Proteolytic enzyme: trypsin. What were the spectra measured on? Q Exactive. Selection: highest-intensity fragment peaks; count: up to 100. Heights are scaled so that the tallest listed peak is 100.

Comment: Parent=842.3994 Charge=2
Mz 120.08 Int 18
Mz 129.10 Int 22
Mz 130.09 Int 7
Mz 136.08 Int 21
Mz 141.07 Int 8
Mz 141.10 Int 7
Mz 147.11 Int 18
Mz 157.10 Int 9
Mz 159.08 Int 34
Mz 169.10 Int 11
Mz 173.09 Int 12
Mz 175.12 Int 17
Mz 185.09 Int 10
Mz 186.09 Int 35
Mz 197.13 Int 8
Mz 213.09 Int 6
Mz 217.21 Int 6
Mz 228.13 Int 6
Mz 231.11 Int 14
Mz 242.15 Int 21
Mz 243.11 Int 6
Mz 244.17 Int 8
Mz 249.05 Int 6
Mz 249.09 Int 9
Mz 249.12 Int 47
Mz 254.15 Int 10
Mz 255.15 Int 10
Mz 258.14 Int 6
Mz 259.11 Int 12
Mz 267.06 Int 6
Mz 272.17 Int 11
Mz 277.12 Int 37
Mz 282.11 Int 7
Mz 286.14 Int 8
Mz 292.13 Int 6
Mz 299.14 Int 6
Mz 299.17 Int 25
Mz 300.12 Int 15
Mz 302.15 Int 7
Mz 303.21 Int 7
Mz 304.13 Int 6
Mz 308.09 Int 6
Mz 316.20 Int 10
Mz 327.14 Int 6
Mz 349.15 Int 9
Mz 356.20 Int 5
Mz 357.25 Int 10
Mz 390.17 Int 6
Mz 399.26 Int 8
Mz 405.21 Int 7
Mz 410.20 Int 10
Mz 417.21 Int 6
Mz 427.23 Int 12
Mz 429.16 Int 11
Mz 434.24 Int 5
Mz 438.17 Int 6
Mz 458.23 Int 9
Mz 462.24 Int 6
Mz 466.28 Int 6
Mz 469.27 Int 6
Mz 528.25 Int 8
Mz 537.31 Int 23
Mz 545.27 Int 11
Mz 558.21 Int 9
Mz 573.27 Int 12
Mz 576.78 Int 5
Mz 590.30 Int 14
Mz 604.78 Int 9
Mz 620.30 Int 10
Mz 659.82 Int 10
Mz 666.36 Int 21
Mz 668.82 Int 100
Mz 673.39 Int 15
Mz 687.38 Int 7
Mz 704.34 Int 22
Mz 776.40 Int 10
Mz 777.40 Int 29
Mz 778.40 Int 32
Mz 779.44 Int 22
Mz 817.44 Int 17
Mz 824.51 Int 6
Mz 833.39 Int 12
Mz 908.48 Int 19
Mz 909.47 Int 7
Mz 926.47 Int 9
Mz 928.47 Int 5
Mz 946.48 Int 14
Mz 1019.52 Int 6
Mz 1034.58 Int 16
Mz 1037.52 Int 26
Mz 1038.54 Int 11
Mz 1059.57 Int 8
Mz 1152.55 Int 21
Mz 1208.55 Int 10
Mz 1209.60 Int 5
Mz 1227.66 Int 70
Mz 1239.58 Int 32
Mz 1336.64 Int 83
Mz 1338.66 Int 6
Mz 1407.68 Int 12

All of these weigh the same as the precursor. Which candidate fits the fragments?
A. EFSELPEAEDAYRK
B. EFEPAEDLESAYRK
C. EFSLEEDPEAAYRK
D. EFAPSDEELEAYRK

D = EFAPSDEELEAYRK.

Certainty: high, 99%
Annotated peaks: 147.11 y1; 303.21 y2; 466.28 y3; 537.31 y4; 666.36 y5; 779.44 y6; 908.48 y7; 1037.52 y8; 1152.55 y9; 576.78 y9(2+); 1239.58 y10; 620.30 y10(2+); 1336.64 y11; 668.82 y11(2+); 1407.68 y12; 704.34 y12(2+); 277.12 b2; 129.10 y1-18; 130.09 y1-17; 1019.52 y8-18; 659.82 y11-18(2+); 259.11 b2-18; 249.12 a2; 833.39 prec-18(2+); 141.10 internal AP-28; 157.10 internal PS-28; 169.10 internal AP; 185.09 internal PS; 282.11 internal PSD-18; 300.12 internal PSD; 429.16 internal PSDE; 120.08 imm F; 136.08 imm Y